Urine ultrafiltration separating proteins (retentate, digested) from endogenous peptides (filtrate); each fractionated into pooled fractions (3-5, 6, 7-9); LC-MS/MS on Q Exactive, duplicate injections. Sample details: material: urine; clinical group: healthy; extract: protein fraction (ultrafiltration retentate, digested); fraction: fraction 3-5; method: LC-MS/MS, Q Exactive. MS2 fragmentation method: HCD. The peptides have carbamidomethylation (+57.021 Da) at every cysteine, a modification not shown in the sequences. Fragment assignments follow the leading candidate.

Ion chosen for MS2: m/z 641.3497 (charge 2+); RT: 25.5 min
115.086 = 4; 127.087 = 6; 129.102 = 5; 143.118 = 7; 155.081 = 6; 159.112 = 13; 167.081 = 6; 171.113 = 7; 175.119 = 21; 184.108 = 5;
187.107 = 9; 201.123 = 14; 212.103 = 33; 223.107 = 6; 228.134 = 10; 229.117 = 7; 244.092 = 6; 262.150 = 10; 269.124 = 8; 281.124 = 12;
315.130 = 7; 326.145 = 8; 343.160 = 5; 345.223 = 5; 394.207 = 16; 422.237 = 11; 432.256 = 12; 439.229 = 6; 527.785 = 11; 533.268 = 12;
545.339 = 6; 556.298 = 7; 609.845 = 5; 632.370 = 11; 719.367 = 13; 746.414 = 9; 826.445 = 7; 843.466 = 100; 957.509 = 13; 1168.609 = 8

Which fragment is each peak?
175.119: y1
345.223: y3
432.256: y4
545.339: y5
632.370: y6
746.414: y7
843.466: y8
422.237: y8^2
957.509: y9
527.785: y10^2
556.298: y11^2
1168.609: y12
171.113: b2
228.134: b3
439.229: b5
826.445: y8-17
143.118: a2
127.087: internal GP-28
155.081: internal GP
184.108: internal PN-28
201.123: internal SL
212.103: internal PN
269.124: internal GPN
326.145: internal NPN

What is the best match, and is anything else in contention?
IGGPNPNSLSGIR
Posterior probability: 99%

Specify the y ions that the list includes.
y1, y3, y4, y5, y6, y7, y8, y9, y10, y11 and y12.

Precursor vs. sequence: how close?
+0.9 ppm, based on a calculated m/z of 641.3491.